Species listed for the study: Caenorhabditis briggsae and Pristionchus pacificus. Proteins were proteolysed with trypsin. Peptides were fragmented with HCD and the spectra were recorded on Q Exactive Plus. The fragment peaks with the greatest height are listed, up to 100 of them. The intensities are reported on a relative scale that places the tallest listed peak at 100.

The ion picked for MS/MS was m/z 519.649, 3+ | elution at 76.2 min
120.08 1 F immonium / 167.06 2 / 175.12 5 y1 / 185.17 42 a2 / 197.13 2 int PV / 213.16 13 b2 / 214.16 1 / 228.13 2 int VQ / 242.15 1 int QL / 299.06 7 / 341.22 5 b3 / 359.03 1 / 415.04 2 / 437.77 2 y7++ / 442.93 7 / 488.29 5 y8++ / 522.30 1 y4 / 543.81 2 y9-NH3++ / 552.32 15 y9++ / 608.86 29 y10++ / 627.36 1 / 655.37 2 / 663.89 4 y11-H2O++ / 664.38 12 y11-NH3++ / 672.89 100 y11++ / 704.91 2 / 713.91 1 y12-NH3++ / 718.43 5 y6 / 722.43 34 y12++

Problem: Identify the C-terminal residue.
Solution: Arginine (R).

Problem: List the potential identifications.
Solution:
  IVQLQTRPVSFLR, confident

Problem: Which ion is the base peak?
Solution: Ion: y11++. m/z: 672.89. Corresponds to the last 11 residues (QLQTRPVSFLR), charge 2+.

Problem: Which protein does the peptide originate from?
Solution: Uncharacterized protein (WBGene00111438, A0A454XUG5, Pristionchus pacificus), residues 982 to 994 (not unique: other genes encoding it, 1).